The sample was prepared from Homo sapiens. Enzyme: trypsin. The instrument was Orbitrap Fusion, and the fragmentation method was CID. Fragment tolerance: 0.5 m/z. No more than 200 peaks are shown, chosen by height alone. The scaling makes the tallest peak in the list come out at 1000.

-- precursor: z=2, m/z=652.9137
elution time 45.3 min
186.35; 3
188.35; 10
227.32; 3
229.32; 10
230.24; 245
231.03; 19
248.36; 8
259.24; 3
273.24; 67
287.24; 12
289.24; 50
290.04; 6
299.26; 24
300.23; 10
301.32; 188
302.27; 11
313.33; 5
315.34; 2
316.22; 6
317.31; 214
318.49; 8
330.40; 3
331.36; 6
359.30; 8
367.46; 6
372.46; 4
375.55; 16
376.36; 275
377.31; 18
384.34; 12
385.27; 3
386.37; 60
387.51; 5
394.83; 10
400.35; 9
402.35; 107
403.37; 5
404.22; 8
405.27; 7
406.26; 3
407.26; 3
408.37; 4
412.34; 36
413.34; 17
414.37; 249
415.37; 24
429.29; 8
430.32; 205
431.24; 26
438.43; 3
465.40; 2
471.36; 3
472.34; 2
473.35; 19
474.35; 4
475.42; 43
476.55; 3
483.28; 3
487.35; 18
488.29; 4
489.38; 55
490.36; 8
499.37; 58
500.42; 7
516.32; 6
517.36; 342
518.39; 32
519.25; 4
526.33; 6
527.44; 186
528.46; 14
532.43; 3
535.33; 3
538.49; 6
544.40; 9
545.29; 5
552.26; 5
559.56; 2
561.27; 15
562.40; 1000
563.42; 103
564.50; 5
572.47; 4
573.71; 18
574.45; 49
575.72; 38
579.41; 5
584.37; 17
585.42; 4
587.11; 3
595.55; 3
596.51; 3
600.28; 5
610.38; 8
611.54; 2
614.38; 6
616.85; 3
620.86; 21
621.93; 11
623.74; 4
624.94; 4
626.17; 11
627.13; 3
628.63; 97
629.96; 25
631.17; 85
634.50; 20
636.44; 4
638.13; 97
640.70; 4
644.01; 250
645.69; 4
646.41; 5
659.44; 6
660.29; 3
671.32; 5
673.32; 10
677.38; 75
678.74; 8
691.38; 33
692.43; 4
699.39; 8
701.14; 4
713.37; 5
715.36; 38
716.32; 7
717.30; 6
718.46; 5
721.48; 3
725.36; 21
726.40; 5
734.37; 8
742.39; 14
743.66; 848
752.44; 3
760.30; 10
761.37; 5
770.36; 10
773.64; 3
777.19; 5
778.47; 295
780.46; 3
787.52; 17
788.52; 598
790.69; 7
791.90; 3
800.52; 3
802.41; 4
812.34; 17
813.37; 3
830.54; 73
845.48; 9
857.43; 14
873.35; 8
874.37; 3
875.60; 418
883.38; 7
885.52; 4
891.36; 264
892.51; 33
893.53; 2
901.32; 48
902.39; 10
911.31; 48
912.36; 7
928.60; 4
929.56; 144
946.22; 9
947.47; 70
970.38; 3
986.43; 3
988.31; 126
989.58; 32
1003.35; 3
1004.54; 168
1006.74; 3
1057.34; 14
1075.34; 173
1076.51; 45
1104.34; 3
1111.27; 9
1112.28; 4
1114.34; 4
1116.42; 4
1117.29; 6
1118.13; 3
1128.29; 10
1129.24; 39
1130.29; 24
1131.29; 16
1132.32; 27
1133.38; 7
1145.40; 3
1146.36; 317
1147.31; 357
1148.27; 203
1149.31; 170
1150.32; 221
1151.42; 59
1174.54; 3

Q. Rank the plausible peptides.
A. (+229.16)-AIITDSVK(+229.16), very strong

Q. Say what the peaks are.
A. 273.24 = a1, 301.32 = b1, 376.36 = y1, 377.31 = y1 isotope, 386.37 = a2, 414.37 = b2, 415.37 = b2 isotope, 475.42 = y2, 476.55 = y2 isotope, 499.37 = a3, 527.44 = b3, 528.46 = b3 isotope, 562.40 = y3, 563.42 = y3 isotope, 644.01 = prec-H2O++, 677.38 = y4, 743.66 = b5, 778.47 = y5, 830.54 = b6, 929.56 = b7, 1004.54 = y7

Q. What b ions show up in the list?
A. b1, b2, b3, b5, b6 and b7.

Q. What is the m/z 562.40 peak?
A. The ion y3 gives the peak at m/z 562.40; it corresponds to the last 3 residues (SVK), charge 1+.

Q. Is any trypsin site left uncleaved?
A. No, none.